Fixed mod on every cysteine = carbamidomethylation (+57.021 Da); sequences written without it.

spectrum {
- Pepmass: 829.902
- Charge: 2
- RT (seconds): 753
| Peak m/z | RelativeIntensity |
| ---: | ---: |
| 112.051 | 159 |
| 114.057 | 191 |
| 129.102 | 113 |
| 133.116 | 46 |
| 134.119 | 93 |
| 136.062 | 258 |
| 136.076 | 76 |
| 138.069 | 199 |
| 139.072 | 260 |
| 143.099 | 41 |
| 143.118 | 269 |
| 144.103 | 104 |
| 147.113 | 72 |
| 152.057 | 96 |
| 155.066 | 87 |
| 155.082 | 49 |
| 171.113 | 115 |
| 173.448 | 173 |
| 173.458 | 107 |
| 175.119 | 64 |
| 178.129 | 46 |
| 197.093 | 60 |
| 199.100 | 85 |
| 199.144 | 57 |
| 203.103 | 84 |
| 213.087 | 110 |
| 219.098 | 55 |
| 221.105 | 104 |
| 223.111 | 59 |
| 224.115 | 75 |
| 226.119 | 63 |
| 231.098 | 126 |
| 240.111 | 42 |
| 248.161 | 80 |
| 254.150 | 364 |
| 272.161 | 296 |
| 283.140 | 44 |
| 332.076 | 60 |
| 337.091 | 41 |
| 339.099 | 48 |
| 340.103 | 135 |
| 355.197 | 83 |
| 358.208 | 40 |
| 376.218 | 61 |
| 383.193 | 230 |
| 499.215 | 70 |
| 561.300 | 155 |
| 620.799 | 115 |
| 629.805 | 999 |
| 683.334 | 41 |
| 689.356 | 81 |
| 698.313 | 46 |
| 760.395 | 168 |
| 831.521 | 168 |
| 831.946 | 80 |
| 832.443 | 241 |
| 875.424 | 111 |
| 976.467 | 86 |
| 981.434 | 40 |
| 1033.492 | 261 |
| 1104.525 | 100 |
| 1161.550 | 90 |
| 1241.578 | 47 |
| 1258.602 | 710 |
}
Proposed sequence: GLTEPGAGTDAQGQQTK
Estimated confidence: firm
Alternative assignments: n/a
Modified residues: none; Chemical formula: C67H111N21O28; Calculated mass: 1657.7907 Da; Share of listed intensity explained: 60%; Bond coverage: 14 of 16; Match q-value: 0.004; Precursor neutral mass: 1657.789 Da; Cleavage: one end was not made by the enzyme; Order not fixed by the main ion series: G1-L2, G13-Q14
Marked peaks: y1-H2O (129.102), a2 (143.118), y1 (147.113), int. PG (155.082), b2 (171.113), int. TE-CO (203.103), int. TE-H2O (213.087), int. PGA (226.119), int. TE (231.098), y2 (248.161), b3-H2O (254.150), b3 (272.161), int. PGAG (283.140), y3-H2O (358.208), y3 (376.218), b4-H2O (383.193), int. PGAGTD (499.215), y5 (561.300), y13-H2O^2 (620.799), y13^2 (629.805), b8 (683.334), y6 (689.356), y7 (760.395), y8 (875.424), y9 (976.467), y10 (1033.492), y11 (1104.525), y12 (1161.550), y13-NH3 (1241.578), y13 (1258.602)

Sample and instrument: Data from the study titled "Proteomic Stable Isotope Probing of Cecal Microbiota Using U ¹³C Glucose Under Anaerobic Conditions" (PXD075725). enzyme=trypsin. Instrument: Orbitrap Fusion Lumos (fragmentation by HCD).